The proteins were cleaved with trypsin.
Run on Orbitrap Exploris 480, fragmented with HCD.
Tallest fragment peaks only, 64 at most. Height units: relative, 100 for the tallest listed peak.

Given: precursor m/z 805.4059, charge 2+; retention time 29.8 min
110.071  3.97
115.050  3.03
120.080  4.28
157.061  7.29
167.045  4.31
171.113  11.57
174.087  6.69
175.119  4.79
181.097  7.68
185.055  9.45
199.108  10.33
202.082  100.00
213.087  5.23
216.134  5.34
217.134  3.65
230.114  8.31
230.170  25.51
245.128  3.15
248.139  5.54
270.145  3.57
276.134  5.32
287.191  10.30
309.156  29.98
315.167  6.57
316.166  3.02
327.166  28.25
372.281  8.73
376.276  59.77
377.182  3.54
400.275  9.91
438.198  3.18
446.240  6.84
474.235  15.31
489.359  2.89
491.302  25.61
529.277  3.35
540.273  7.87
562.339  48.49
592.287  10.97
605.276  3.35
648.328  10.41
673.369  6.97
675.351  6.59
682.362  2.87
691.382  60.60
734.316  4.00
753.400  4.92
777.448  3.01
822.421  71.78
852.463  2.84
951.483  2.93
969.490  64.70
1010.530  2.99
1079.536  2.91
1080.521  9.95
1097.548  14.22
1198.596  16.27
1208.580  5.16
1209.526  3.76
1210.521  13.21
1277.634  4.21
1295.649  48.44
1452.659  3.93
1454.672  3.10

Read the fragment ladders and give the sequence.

Since the precursor at m/z 805.4059 has charge 2+, its neutral mass is 1608.797 Da.

y series, read from the C-terminus, starting from water plus a proton (19.018):
y1 376.276: +357.258 = K(+229.16)
y2 491.302: +115.026 = D
y3 562.339: +71.037 = A
y4 691.382: +129.043 = E
y5 822.421: +131.039 = M
y6 969.490: +147.069 = F
y7 1097.548: +128.058 = Q
y8 1198.596: +101.048 = T
y9 1295.649: +97.053 = P
MH+ - last y ion: 314.16 = a gap that fits Q + W (order open)

b series, reading in from the N-terminus, initial value a proton (1.007):
b2 202.082: +201.075 = a gap that fits N + S (order open)
b3 315.167: +113.085 = L/I

Result: <gap 201.075>LPTQFMEADK[TMT6plex], incomplete where a mass is shown. L stands for leucine or isoleucine, which have the same mass.

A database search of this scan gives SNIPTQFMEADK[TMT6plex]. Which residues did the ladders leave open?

201.075: SN, 201.075 by calculation
Whole peptide: calculated 1608.802 Da, measured 1608.797.

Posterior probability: 99%
Peaks accounted for: 120.08 is imm F | 171.11 is internal PT-CO | 174.09 is a(2) | 181.10 is internal PT-H2O | 185.06 is b(2)-NH3 | 199.11 is internal PT | 202.08 is b(2) | 230.11 is internal TQ | 230.17 is cleaved tag | 248.14 is internal QF-CO | 276.13 is internal QF | 309.16 is internal PTQ-H2O | 315.17 is b(3) | 327.17 is internal PTQ | 376.28 is y(1) | 377.18 is internal TQF | 474.24 is internal PTQF | 491.30 is y(2) | 540.27 is y(7)-H2O 2+ | 562.34 is y(3) | 605.28 is internal PTQFM | 648.33 is y(9) 2+ | 673.37 is y(4)-H2O | 691.38 is y(4) | 734.32 is internal PTQFME | 822.42 is y(5) | 951.48 is y(6)-H2O | 969.49 is y(6) | 1079.54 is y(7)-H2O | 1080.52 is y(7)-NH3 | 1097.55 is y(7) | 1198.60 is y(8) | 1277.63 is y(9)-H2O | 1295.65 is y(9)